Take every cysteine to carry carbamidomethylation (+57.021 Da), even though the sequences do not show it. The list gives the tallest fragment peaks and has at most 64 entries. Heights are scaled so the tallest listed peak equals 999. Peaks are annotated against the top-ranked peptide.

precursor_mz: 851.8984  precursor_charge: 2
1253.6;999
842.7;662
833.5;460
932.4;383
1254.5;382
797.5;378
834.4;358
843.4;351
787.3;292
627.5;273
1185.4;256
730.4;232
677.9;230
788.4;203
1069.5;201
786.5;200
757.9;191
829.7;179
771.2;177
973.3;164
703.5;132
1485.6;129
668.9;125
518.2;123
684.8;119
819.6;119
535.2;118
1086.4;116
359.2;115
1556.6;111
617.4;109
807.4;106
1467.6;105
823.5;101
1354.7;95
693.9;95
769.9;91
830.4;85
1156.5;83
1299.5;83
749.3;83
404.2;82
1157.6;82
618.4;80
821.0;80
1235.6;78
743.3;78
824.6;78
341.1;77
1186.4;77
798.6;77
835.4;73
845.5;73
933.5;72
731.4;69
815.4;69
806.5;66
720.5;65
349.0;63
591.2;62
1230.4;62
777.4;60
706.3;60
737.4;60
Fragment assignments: 349.0: b3, 404.2: y4, 518.2: y5, 535.2: y10(2+), 617.4: y6, 627.5: y12(2+), 668.9: y13-H2O(2+), 677.9: y13(2+), 693.9: b13(2+), 730.4: y7, 731.4: y7 isotope, 757.9: y14(2+), 771.2: b7, 777.4: y15-H2O(2+), 786.5: y15(2+), 842.7: p-H2O(2+), 845.5: y8, 932.4: y9, 933.5: y9 isotope, 973.3: b9, 1069.5: y10, 1086.4: b10, 1156.5: y11, 1185.4: b11, 1186.4: b11 isotope, 1235.6: y12-H2O, 1253.6: y12, 1254.5: y12 isotope, 1299.5: b12, 1354.7: y13, 1467.6: b14-H2O, 1485.6: b14, 1556.6: b15
Top candidate: MGCTPSHSDLVNSVAK
ID confidence: firm
Modified residues: only the fixed ones
Monoisotopic mass: 1701.7814 Da
Precursor error: +0.5 ppm
Share of listed intensity explained: 59%
Bond coverage: 15 of 15

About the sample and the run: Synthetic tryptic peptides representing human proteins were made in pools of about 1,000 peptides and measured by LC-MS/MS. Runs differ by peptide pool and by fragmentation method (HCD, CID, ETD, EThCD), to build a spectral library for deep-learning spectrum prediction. Sample conditions: run type: standard; material: synthetic tryptic peptide pool. Note that the data were acquired on Orbitrap Fusion ETD with CID fragmentation. Expect fragment mass errors of up to 0.5 m/z. Origin: chemical peptide synthesis.